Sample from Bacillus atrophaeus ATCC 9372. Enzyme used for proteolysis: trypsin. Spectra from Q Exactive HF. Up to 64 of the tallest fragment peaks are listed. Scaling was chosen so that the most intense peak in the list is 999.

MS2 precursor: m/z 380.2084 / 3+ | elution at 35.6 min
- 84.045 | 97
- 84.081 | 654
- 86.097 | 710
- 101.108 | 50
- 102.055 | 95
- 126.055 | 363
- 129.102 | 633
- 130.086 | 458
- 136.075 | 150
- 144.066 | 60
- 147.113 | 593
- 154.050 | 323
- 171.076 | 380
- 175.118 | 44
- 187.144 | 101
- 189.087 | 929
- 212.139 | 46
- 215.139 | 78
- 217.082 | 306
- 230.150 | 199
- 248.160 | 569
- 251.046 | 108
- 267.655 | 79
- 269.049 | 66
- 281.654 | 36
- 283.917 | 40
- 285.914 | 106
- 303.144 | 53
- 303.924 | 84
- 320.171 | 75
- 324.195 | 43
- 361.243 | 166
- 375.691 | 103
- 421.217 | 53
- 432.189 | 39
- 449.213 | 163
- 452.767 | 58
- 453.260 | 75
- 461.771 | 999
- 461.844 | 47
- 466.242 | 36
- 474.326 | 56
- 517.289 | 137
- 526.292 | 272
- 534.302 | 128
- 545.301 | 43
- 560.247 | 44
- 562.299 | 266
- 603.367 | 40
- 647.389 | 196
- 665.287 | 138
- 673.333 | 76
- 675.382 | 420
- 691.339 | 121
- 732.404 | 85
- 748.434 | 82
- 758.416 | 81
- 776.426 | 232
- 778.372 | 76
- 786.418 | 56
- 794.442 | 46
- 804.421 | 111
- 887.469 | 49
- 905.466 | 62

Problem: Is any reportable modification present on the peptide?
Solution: No modifications to list.

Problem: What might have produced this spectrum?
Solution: SEYREIITK [very high]

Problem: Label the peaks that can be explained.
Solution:
ion	m/z
y7++	461.771
a2	189.087
immonium L/I	86.097
immonium K-NH3	84.081
y1-H2O	129.102
y1	147.113
y2	248.160
y1-NH3	130.086
b2	217.082
y8++	526.292
internal YREI	562.299
y2-H2O	230.150
y3	361.243
internal EYR	449.213
immonium Y	136.075
b5	665.287
y8-H2O++	517.289
internal IT-CO	187.144
immonium E-H2O	84.045
immonium E	102.055
internal IT	215.139
b6	778.372
internal YR	320.171
y7-NH3++	453.260
y7-H2O++	452.767
y4	474.326
immonium K	101.108
y5	603.367

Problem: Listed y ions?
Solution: y1, y2, y3, y4, y5, y7 and y8.

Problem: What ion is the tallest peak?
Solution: m/z 461.771 is assigned as y7++, that is, the last 7 residues (YREIITK), charge 2+.

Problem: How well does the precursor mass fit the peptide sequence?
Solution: Theoretical m/z 380.2083; mass error +0.3 ppm.